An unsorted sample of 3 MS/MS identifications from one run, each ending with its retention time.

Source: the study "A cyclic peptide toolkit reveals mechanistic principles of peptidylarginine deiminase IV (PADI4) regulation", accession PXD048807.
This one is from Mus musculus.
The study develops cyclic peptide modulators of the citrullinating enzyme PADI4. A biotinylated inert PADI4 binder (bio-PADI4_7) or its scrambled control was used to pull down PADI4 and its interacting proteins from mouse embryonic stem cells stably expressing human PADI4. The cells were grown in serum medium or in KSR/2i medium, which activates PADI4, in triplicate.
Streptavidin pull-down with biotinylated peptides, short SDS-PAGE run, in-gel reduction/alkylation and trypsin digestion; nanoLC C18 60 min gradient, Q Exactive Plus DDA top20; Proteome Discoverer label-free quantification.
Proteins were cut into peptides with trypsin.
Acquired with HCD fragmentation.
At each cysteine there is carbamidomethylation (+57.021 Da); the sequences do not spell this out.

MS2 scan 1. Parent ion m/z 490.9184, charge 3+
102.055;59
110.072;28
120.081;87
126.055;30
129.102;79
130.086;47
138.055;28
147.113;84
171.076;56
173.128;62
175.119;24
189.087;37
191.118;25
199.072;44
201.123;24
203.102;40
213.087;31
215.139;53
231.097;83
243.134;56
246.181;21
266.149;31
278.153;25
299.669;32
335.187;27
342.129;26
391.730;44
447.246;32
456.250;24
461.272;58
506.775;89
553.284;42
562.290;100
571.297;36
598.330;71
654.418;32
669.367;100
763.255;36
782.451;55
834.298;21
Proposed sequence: ESLETEIAHSQVK (prob. 99%)
Fragment annotation: 102.055 is a1 | 110.072 is Imm-H | 129.102 is y1-H2O | 130.086 is y1-NH3 | 147.113 is y1 | 173.128 is int(SL-CO) | 189.087 is a2 | 199.072 is b2-H2O | 201.123 is int(SL) | 203.102 is int(ET-CO) | 213.087 is int(ET-H2O) | 215.139 is int(LE-CO) | 231.097 is int(ET) | 243.134 is int(LE) | 246.181 is y2 | 299.669 is y5++ | 335.187 is y6++ | 391.730 is y7++ | 447.246 is y8-H2O++ | 456.250 is y8++ | 461.272 is y4 | 506.775 is y9++ | 562.290 is y10-H2O++ | 571.297 is y10++ | 598.330 is y5 | 669.367 is y6 | 782.451 is y7
Elution time: 42.7 minutes

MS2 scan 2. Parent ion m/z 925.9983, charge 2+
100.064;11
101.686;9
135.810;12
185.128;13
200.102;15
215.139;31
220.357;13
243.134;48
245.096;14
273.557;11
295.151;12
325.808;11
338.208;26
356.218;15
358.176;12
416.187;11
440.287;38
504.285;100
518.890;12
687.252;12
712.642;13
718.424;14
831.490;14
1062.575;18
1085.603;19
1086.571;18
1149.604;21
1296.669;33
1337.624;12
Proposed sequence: ELLAQFSSGSLTLPM(+15.99)LK (prob. 99%)
Fragment annotation: 185.128 is int(LA) | 200.102 is int(AQ) | 215.139 is a2 | 243.134 is b2 | 245.096 is int(PM(+15.99)) | 338.208 is b3-H2O | 356.218 is b3 | 358.176 is int(LPM(+15.99)) | 440.287 is y4-CH4SO | 504.285 is y4 | 718.424 is y6 | 831.490 is y7 | 1062.575 is y10 | 1149.604 is y11 | 1296.669 is y12
Elution time: 63.5 minutes

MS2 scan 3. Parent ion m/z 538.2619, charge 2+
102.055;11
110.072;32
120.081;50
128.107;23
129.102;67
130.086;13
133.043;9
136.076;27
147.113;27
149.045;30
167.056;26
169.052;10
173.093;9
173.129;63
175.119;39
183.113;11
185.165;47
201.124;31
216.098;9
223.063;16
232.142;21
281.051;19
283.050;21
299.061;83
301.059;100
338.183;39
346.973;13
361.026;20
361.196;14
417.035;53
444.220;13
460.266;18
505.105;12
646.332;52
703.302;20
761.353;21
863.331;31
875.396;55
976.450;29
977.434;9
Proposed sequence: VTNDGEVWR (prob. 99%)
Fragment annotation: 102.055 is Imm-E | 173.129 is a2 | 175.119 is y1 | 183.113 is b2-H2O | 201.124 is b2 | 361.196 is y2 | 460.266 is y3 | 646.332 is y5 | 761.353 is y6 | 875.396 is y7 | 976.450 is y8
Elution time: 37.8 minutes